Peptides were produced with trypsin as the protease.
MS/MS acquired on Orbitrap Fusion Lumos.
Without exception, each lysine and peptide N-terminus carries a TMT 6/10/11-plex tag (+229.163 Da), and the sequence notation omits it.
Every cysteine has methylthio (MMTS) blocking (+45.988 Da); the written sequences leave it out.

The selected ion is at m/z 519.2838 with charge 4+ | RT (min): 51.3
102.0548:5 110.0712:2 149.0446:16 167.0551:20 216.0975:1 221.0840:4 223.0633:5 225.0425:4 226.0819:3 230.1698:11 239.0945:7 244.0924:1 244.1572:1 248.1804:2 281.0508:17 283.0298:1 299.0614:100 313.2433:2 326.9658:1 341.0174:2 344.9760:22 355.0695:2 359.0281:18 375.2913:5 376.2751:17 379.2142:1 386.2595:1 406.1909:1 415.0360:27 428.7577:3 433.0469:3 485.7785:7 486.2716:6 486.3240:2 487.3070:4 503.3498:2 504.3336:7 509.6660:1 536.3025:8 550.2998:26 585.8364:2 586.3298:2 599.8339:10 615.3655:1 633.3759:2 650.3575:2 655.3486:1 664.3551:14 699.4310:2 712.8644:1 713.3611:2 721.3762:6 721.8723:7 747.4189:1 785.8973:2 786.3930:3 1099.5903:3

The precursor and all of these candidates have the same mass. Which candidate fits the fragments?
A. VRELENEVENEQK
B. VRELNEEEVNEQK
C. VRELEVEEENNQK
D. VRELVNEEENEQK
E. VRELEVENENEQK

A: VRELENEVENEQK.

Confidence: almost certain
Peak assignments:
550.2998,b7++
376.2751,y1
664.3551,b9++
230.1698,tag ion
599.8339,b8++
504.3336,y2
485.7785,b6++
721.8723,y10-H2O++
721.3762,b10++
102.0548,imm(E)
487.3070,y2-NH3
428.7577,b5++
786.3930,y11-H2O++
1099.5903,b7
486.3240,y2-H2O
633.3759,y3
785.8973,b11++
713.3611,b10-NH3++ isotope
615.3655,y3-H2O
244.1572,y2-NH3++
655.3486,b9-H2O++
712.8644,b10-NH3++
747.4189,y4